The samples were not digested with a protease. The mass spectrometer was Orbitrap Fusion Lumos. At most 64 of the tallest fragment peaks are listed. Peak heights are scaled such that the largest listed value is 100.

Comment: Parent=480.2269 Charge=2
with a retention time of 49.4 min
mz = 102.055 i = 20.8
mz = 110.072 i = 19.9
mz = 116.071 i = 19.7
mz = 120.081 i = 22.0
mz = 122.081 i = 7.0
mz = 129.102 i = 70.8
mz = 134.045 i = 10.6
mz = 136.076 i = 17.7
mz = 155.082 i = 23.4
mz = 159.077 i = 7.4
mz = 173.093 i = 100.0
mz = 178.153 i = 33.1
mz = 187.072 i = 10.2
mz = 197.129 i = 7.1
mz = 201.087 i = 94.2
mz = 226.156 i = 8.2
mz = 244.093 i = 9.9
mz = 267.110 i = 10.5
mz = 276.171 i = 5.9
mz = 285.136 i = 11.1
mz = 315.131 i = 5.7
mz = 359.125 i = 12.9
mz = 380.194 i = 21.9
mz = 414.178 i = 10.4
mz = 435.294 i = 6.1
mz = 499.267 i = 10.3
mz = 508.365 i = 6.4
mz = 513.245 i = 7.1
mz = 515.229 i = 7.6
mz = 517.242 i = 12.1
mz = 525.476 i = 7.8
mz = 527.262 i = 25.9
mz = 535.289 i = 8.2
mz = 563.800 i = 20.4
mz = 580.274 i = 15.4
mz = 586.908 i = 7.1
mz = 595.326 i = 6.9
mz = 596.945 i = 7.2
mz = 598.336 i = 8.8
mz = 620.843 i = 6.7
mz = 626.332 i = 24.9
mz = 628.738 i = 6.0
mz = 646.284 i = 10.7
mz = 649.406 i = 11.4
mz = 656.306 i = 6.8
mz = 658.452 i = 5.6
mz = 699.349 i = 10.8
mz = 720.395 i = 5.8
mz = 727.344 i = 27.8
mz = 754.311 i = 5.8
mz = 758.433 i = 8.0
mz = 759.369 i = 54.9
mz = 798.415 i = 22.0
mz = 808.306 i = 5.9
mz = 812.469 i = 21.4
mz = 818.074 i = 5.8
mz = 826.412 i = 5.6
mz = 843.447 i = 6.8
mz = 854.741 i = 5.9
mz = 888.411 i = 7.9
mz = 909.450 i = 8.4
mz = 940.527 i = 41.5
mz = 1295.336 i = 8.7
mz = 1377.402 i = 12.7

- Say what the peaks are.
  immonium E (102.055), immonium H (110.072), immonium F (120.081), y1 (134.045), a2 (173.093), b2 (201.087), internal-IEH (380.194), internal-EHF (414.178), internal-EHFV (513.245), y4 (517.242), internal-IEHF (527.262), b5 (580.274), y5 (646.284), a6 (699.349), b6 (727.344), y6 (759.369), a7 (798.415), b7 (826.412), y7 (888.411)

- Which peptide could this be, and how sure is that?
  AEIEHFVD - 0.99

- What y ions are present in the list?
  y1, y4, y5, y6 and y7.

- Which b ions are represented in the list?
  b2, b5, b6 and b7.

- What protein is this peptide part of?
  Glycine--tRNA ligase (GARS1, P41250), residues 349 to 356.

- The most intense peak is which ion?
  The peak at m/z 173.093 belongs to a2, i.e. the first 2 residues (AE), charge 1+, minus CO.